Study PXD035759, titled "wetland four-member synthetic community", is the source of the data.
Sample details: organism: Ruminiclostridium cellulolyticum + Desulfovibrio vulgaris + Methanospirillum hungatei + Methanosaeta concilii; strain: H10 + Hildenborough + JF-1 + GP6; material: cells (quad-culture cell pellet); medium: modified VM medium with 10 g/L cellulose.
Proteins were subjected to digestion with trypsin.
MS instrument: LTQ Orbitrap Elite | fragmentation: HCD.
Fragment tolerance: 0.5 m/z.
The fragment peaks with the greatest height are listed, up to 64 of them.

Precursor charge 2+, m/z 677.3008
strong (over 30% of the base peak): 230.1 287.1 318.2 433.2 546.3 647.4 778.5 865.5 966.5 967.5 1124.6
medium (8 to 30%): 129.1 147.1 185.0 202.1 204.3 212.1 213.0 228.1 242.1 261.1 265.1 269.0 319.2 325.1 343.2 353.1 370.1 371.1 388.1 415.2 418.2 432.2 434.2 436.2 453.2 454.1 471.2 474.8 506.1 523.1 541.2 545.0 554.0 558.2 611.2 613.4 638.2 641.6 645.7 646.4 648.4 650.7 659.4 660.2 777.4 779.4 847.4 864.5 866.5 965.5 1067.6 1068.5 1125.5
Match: DNGTTSMTLN[Deamidated]GGGK (confidence 98%)
Theoretical neutral mass: 1352.5878 Da
Mass error: -0.6 ppm
Protein match: Endo-1,4-beta-xylanase (Ccel_0750, B8I7X1)
Residues: 48-61
Species: Ruminiclostridium cellulolyticum
Precursor neutral mass: 1352.587 Da
Order taken from the database: D1-N2
Fragment annotation:
129.1 → y1-H2O
147.1 → y1
202.1 → a2
204.3 → y2
212.1 → b2-H2O
213.0 → b2-NH3
230.1 → b2
261.1 → y3
287.1 → b3
318.2 → y4
370.1 → b4-H2O
371.1 → b4-NH3
388.1 → b4
415.2 → y5-H2O
433.2 → y5
434.2 → y5 isotope
471.2 → b5-H2O
546.3 → y6
558.2 → b6-H2O
647.4 → y7
648.4 → y7 isotope
778.5 → y8
779.4 → y8 isotope
847.4 → y9-H2O
865.5 → y9
866.5 → y9 isotope
966.5 → y10
967.5 → y10 isotope
1067.6 → y11
1068.5 → y11 isotope
1124.6 → y12
1125.5 → y12 isotope